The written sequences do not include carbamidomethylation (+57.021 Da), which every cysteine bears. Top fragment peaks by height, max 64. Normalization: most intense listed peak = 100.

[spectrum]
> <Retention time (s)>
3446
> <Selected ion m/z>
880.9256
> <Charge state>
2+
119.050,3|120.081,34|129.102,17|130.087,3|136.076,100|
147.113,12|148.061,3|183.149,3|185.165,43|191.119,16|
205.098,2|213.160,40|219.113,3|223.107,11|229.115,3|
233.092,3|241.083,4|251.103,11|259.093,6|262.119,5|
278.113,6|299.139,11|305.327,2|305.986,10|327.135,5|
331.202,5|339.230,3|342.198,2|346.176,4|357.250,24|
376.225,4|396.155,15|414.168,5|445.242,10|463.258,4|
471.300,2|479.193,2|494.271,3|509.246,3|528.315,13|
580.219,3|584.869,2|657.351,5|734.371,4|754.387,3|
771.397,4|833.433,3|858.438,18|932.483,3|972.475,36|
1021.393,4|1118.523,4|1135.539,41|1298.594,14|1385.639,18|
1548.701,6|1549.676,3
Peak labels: {"y1": 147.113, "y3": 357.250, "y4": 471.300, "y5": 528.315, "y6": 657.351, "y7": 771.397, "y8": 858.438, "y9": 972.475, "y10": 1135.539, "y11": 1298.594, "y12": 1385.639, "y13": 1548.701, "b2": 213.160, "b3": 376.225, "b4": 463.258, "y1-H2O": 129.102, "y1-NH3": 130.087, "y7-NH3": 754.387, "y10-NH3": 1118.523, "b4-H2O": 445.242, "a2": 185.165, "int(YS-CO)": 223.107, "int(YS-H2O)": 233.092, "int(YS)": 251.103, "int(YN)": 278.113, "int(YY-CO)": 299.139, "int(YY)": 327.135, "int(YSY-H2O)": 396.155, "int(YSY)": 414.168, "imm(Y)": 136.076}
Ranked matches:
- LVYSYYNSNEGNPLK (prob. 99%)
PTMs: none; Chemical formula: C80H117N19O26; Bond coverage: 12 of 14; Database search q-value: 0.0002; Protein's organism: Clostridioides difficile; Measured neutral mass: 1759.837 Da; Order not fixed by the main ion series: L1-V2, P13-L14

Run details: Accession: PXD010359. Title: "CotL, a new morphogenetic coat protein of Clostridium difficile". Material from Clostridioides difficile 630 was analysed. The study characterises CotL, a spore coat protein of Clostridioides difficile needed for assembly of the spore coat and exosporium. Shotgun proteomics of purified spores was used to identify spore proteins. Only one run, from strain 630 spores, is deposited here. Experimental condition: strain: 630; material: spores; extract: total spore proteins, urea 8 M. Cleaved with trypsin. Instrument: Q Exactive HF (fragmentation by HCD).